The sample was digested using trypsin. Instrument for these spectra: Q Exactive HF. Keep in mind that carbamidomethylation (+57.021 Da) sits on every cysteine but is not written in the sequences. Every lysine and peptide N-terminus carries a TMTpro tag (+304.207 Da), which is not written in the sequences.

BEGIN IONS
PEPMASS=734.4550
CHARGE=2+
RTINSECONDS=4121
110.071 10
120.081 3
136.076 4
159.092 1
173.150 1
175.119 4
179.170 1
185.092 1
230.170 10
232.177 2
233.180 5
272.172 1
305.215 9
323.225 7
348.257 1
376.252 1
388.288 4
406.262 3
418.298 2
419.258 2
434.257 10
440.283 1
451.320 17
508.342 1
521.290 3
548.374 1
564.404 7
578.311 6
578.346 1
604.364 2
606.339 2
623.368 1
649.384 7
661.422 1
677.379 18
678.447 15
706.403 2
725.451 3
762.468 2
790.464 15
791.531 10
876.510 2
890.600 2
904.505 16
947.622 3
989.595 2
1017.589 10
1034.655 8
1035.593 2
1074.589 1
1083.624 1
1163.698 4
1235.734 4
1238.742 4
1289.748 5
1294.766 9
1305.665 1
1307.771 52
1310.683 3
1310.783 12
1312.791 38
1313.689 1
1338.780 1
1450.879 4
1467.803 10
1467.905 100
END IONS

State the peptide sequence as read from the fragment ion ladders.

The precursor at m/z 734.4550, charge 2+, has a neutral mass of 1466.895 Da.

Reading from the C-terminal end, the y series starts at water plus a proton (19.018):
y1 451.320: +432.302 = K(+304.21)
y2 564.404: +113.084 = L/I
y3 678.447: +114.043 = N
y4 791.531: +113.084 = L/I
y5 890.600: +99.069 = V
y6 947.622: +57.022 = G
y7 1034.655: +87.033 = S
How far from the last y ion to MH+? 433.25 = E with the terminal +304.21

For the b series, read from the N-terminus and start from a proton (1.007):
b1 434.257: +433.250 = E with the terminal +304.21
b2 521.290: +87.033 = S
b3 578.311: +57.021 = G
b4 677.379: +99.068 = V
b5 790.464: +113.085 = L/I
b6 904.505: +114.041 = N
b7 1017.589: +113.084 = L/I
Taking water and the last b ion from MH+ leaves 432.30 = K(+304.21)

The matching peptide is ESGVINLK; 1466.895 Da is its calculated mass. Telling L from I takes more than these masses.

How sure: very high
Explained peaks:
- 1467.905: precursor+
- 677.379: b4+
- 451.320: y1+
- 904.505: b6+
- 790.464: b5+
- 678.447: y3+
- 434.257: b1+
- 791.531: y4+
- 1017.589: b7+
- 305.215: intact tag
- 1034.655: y7+
- 649.384: a4+
- 564.404: y2+
- 578.311: b3+
- 947.622: y6+
- 725.451: precursor-H2O++
- 521.290: b2+
- 406.262: a1+
- 989.595: a7+
- 876.510: a6+
- 762.468: a5+
- 890.600: y5+
- 661.422: y3-NH3+